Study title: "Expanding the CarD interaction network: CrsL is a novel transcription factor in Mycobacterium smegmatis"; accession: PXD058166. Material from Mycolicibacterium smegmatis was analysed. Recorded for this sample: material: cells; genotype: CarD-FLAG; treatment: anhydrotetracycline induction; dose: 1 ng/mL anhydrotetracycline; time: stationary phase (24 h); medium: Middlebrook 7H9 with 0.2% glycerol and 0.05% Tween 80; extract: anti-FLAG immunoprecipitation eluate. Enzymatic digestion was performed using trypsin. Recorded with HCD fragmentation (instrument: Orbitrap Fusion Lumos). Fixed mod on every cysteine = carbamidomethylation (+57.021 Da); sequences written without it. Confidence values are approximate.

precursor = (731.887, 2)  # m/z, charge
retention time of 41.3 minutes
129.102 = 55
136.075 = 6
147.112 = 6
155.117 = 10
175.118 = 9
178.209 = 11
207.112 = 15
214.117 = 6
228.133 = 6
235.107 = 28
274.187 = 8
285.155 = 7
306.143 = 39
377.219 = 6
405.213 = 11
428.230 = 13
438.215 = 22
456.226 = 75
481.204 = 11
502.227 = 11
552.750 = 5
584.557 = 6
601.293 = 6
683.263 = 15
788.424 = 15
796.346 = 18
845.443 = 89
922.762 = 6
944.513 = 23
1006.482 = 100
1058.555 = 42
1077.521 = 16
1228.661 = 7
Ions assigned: [(175.12, "y1"), (207.11, "a2"), (214.12, "internal-VN"), (228.13, "internal-NL"), (235.11, "b2"), (274.19, "y2"), (285.16, "internal-AVN"), (306.14, "b3"), (377.22, "a4"), (405.21, "b4"), (502.23, "b5-NH3"), (601.29, "b6-NH3"), (788.42, "y7"), (845.44, "y8"), (944.51, "y9"), (1058.56, "y10"), (1228.66, "y12")]
ID: SFAVNVGGTENLVR
Confidence in the match: very strong
Mods: none
Theoretical neutral mass: 1461.7576 Da
Bond coverage: 8 of 13
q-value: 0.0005
Species: Mycolicibacterium smegmatis
Measured neutral mass: 1461.759 Da
Order taken from the database: S1-F2, G8-L12